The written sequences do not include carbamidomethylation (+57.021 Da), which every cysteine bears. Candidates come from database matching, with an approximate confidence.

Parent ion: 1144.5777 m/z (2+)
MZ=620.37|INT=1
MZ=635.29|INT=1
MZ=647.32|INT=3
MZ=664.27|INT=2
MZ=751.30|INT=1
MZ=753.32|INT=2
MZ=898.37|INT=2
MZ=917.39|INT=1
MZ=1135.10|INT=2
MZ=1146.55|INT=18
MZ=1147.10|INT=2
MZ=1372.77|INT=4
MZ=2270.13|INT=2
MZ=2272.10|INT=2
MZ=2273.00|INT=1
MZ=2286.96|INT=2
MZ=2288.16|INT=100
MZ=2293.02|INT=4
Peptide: TFTCTAAYPESKTPLTATLSK (confidence 60%)
Neutral mass: 2287.141 Da
Assigned peaks:
MZ=620.37|INT=1 "y6"
MZ=635.29|INT=1 "unassigned"
MZ=647.32|INT=3 "unassigned"
MZ=664.27|INT=2 "b6-H2O"
MZ=751.30|INT=1 "unassigned"
MZ=753.32|INT=2 "b7"
MZ=898.37|INT=2 "b8-H2O"
MZ=917.39|INT=1 "unassigned"
MZ=1135.10|INT=2 "unassigned"
MZ=1146.55|INT=18 "unassigned"
MZ=1147.10|INT=2 "unassigned"
MZ=1372.77|INT=4 "y13"
MZ=2270.13|INT=2 "unassigned"
MZ=2272.10|INT=2 "unassigned"
MZ=2273.00|INT=1 "unassigned"
MZ=2286.96|INT=2 "unassigned"
MZ=2288.16|INT=100 "precursor"
MZ=2293.02|INT=4 "unassigned"

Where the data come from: Sample origin: Homo sapiens. Digest: trypsin. Run on timsTOF Pro. Charge deconvolution was applied to those fragments whose charge was readable.